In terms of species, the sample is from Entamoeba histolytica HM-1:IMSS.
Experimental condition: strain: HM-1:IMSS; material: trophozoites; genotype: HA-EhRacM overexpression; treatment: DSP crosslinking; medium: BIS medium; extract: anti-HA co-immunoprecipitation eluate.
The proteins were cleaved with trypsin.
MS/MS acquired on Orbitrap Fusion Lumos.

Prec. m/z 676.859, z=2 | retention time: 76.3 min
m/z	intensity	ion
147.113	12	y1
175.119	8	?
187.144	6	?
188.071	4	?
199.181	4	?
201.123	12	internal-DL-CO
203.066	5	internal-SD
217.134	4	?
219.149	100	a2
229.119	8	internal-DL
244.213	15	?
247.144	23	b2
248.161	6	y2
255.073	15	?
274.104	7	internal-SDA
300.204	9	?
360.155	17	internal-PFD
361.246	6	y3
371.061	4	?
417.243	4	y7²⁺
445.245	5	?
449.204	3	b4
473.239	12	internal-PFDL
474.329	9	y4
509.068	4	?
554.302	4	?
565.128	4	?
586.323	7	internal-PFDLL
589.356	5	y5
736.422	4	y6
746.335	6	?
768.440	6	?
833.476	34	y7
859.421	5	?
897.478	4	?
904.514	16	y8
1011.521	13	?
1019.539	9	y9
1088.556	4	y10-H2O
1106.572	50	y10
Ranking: {"FVSDAPFDLLTK": 0.99}
Calculated monoisotopic mass: 1351.7024 Da
Explained intensity: 74%
Bonds covered: 10 of 11
From protein: Acyl-CoA synthetase, putative (EHI_010560, C4LYU3)
Species: Entamoeba histolytica
Measured neutral mass: 1351.703 Da